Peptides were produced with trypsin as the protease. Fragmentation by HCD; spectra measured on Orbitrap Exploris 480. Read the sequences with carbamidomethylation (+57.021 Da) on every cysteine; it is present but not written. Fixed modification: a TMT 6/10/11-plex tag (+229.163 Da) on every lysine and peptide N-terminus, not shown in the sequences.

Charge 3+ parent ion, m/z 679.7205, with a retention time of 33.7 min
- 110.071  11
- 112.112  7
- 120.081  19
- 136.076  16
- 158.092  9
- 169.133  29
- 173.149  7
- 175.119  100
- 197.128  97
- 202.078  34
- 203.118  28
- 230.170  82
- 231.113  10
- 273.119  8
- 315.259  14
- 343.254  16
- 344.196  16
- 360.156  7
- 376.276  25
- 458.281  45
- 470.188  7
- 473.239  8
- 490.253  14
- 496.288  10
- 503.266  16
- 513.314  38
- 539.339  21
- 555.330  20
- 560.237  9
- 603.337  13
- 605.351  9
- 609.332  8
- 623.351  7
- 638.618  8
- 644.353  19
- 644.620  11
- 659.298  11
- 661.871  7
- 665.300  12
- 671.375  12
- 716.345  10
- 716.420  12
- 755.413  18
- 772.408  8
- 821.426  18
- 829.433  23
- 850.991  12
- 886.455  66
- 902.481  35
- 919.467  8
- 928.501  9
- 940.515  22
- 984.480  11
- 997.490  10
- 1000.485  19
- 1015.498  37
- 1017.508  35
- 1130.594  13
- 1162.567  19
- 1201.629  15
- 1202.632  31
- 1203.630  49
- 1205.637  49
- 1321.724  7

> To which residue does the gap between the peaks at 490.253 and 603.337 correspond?
Subtraction gives 113.084, which matches the residue mass of leucine or isoleucine (L/I) (113.084).

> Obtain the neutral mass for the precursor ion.
Applying (m/z − 1.00728) × 3 yields 2036.140 Da.

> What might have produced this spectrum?
MEILPDKETIAYR (prob. 98%)

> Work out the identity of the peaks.
m/z 136.08: immonium Y
m/z 158.09: y1-NH3
m/z 175.12: y1
m/z 230.17: tag ion
m/z 490.25: b2
m/z 555.33: y7 2+
m/z 603.34: b3
m/z 623.35: y5
m/z 716.42: b4
m/z 928.50: b6
m/z 1321.72: y9

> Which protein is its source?
2TM domain-containing protein (EU348_19030, A0A411DS22, Chryseobacterium indologenes), residues 1 to 13.

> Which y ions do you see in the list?
y1, y5, y7 and y9.